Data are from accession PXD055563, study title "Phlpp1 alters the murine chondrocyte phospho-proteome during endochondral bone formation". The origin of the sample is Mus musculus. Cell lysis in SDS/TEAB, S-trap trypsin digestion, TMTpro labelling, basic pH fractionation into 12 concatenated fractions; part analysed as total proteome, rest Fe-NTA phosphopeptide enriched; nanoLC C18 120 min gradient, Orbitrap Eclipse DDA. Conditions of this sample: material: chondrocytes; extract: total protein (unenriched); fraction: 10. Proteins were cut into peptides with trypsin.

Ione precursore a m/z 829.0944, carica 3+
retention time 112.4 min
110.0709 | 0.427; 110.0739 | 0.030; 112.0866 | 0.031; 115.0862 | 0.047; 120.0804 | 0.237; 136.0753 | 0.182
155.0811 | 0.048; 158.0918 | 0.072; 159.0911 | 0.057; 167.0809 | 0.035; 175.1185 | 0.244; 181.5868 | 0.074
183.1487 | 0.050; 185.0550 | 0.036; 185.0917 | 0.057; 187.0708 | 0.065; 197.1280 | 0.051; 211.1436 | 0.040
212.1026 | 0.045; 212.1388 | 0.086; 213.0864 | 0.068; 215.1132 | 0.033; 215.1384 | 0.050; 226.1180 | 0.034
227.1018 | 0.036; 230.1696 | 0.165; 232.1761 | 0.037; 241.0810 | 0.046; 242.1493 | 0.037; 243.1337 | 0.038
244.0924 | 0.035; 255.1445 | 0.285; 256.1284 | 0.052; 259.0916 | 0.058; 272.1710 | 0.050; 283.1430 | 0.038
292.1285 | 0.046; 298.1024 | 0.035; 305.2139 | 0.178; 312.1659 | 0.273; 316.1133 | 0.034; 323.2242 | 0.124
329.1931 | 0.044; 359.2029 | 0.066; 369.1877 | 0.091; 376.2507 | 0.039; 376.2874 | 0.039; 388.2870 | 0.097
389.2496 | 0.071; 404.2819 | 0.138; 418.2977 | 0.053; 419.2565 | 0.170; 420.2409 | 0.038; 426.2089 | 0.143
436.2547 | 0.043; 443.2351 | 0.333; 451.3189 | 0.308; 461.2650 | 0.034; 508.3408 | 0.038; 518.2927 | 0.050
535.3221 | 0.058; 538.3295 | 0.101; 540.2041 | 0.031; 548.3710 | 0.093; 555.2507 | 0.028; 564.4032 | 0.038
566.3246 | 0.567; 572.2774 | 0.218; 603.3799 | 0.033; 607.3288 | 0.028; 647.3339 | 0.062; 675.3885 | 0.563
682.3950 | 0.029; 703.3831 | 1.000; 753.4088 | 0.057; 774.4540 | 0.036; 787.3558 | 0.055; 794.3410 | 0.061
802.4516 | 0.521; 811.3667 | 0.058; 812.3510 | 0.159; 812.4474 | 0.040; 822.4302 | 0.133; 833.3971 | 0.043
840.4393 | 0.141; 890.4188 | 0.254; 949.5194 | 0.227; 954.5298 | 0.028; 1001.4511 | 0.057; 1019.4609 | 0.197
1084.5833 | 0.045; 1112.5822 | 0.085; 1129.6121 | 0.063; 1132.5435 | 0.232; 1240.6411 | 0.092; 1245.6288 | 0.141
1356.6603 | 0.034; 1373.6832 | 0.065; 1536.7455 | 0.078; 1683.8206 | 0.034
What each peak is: 110.0709 is Imm-H, 112.0866 is Imm-R-NH3, 120.0804 is Imm-F, 136.0753 is Imm-Y, 158.0918 is y_1-NH3, 175.1185 is y_1, 187.0708 is internal EG, 197.1280 is internal TL-H2O, 215.1384 is internal TL, 241.0810 is internal EE-H2O, 242.1493 is internal QL, 243.1337 is internal LE, 244.0924 is internal EGG, 259.0916 is internal EE, 292.1285 is internal YQ, 298.1024 is internal GEE-H2O, 305.2139 is intact tag, 316.1133 is internal GEE, 389.2496 is y_3, 419.2565 is b_1, 518.2927 is y_4, 538.3295 is a_2, 566.3246 is b_2, 647.3339 is y_5, 675.3885 is a_3, 703.3831 is b_3, 774.4540 is a_4, 802.4516 is b_4, 833.3971 is y_7, 890.4188 is y_8, 949.5194 is b_5, 1001.4511 is y_9-H2O, 1019.4609 is y_9, 1084.5833 is a_6, 1112.5822 is b_6, 1132.5435 is y_10, 1240.6411 is b_7, 1245.6288 is y_11, 1356.6603 is y_12-NH3, 1373.6832 is y_12, 1536.7455 is y_13, 1683.8206 is y_14
Best candidate: (tmtpro)-NFHVFYQLLEGGEEETLR, near certain
Share of listed intensity explained: 59%
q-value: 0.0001
From protein: Unconventional myosin-Ic (Myo1c, Q9WTI7)
Position in protein: 236-253
Organism: Mus musculus
Precursor neutral mass: 2484.261 Da
Residues whose order the peaks leave open: G12-E13, T16-L17